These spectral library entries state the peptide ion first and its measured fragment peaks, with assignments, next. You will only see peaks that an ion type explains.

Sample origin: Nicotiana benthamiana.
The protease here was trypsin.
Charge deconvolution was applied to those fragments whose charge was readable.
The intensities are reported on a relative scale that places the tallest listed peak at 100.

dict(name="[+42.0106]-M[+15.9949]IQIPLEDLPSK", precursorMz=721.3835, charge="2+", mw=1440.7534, peak_mz=[101.071,102.055,129.102,147.113,211.144,214.155,239.139,242.150,243.134,275.142,285.127,303.137,331.197,367.197,413.186,431.195,444.282,449.749,455.213,516.283,544.280,568.297,898.487,1011.571,1121.616,1122.600,1139.630,1252.715], h=[4,3,7,5,6,2,5,5,2,10,22,6,16,4,4,38,6,3,4,4,9,9,100,24,4,12,22,4], ann=["Imm-Q","Imm-E","y1-H2O","y1","int IP","int IQ-CO","b2-CH4SO","int IQ","int LE","a2","b2-H2O","b2","y3","b3-CH4SO","b3-H2O","b3","y4","y8^2","int PLED","a4","b4","int PLEDL","y8","y9","y10-H2O","y10-NH3","y10","y11"])
Match confidence: high, 90%

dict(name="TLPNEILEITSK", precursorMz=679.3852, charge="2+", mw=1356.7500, peak_mz=[129.102,147.113,187.144,215.139,335.192,341.146,409.208,448.276,454.229,577.319,690.403,696.355,803.487,932.530,1046.571,1126.600,1143.625], h=[7,4,36,11,4,9,4,4,5,6,16,4,9,12,16,5,100], ann=["y1-H2O","y1","a2","b2","y3","int PNE","b4-NH3","y4","int LPNE","y5","y6","int PNEILE","y7","y8","y9","y10-NH3","y10"])
Match confidence: very high, 99%